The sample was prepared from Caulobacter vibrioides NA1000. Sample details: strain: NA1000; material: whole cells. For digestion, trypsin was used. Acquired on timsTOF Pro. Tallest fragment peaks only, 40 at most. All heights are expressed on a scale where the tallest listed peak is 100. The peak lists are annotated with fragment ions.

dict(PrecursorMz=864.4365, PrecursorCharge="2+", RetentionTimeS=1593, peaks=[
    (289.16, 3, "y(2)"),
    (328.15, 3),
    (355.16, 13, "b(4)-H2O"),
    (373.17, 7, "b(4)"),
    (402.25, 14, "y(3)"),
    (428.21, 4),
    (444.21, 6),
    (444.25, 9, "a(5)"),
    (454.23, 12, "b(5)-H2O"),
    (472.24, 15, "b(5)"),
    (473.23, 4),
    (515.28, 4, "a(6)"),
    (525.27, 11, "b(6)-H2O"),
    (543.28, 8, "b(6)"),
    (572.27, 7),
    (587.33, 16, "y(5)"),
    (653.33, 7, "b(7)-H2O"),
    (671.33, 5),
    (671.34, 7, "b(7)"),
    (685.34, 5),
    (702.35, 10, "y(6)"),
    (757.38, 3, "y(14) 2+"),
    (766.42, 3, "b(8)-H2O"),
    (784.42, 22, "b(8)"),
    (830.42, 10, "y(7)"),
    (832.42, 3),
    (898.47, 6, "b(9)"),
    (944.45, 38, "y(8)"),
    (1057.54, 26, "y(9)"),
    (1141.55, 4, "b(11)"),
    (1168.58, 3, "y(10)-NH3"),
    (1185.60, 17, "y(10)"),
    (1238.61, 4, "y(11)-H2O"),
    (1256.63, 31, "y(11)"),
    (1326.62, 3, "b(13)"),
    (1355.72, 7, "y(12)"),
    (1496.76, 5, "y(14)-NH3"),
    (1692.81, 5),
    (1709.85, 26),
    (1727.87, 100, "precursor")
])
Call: VDGTVAQINQDGQLNR
Probability: 99%
Formula: C70H118N24O27
Theoretical neutral mass: 1726.8598 Da
Precursor mass error: -0.8 ppm
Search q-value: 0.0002
Protein match: TonB-dependent outer membrane receptor ChvT (chvT, A0A0H3CCA6)
Position in protein: 185-200
Protein's organism: Caulobacter vibrioides
Residues whose order the peaks leave open: V1-D2, G3-T4, G12-Q13, N15-R16